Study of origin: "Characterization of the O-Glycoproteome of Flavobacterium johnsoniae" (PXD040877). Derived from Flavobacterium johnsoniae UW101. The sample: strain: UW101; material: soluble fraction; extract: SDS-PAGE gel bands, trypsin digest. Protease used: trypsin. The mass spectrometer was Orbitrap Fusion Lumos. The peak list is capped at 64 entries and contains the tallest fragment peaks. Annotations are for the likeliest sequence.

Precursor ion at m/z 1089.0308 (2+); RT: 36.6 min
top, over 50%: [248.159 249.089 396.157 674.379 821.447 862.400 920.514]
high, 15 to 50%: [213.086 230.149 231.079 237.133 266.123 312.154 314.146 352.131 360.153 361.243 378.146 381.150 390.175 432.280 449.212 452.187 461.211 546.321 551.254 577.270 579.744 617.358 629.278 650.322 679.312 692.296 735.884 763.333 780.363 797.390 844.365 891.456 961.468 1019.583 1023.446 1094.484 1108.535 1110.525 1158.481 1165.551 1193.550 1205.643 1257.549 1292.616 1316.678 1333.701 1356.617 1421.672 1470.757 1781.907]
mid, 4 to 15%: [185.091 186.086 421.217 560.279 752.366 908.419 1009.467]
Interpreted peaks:
mz,ion
248.159,y2
361.243,y3
432.280,y4
546.321,y5
617.358,y6
674.379,y7
821.447,y8
920.514,y9
1019.583,y10
1205.643,y12
1333.701,y13
1470.757,y14
735.884,y14(2+)
1781.907,y17
891.456,y17(2+)
249.089,b2
396.157,b3
844.365,b7
1158.481,b10
579.744,b10(2+)
1257.549,b11
629.278,b11(2+)
1356.617,b12
230.149,y2-H2O
1316.678,y13-NH3
185.091,b2-CH4SO
231.079,b2-H2O
378.146,b3-H2O
780.363,b7-CH4SO
908.419,b8-CH4SO
1023.446,b9-CH4SO
1094.484,b10-CH4SO
1193.550,b11-CH4SO
1292.616,b12-CH4SO
186.086,internal-AN
213.086,internal-PD
237.133,internal-VH
266.123,internal-HQ
312.154,internal-PDV
314.146,internal-GANA
360.153,internal-FPD
381.150,internal-HQD
390.175,internal-FGAN
449.212,internal-PDVH
452.187,internal-HQDA
577.270,internal-PDVHQ
692.296,internal-PDVHQD
Sequence: M[+15.9949]TFPDVHQDAVVFGANALTK
How sure: confident
Mods: oxidation on M1
Molecular formula: C97H149N25O30S
Calculated mass: 2176.0623 Da
Error: -7.0 ppm
Backbone bonds with an ion: 14 of 19
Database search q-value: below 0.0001
Source protein: Hydroxymethylglutaryl-CoA synthase (Fjoh_0678, A5FM54)
Protein's organism: Flavobacterium johnsoniae
Neutral mass: 2176.047 Da
Order taken from the database: M1-T2, P4-V6, D9-A10, T19-K20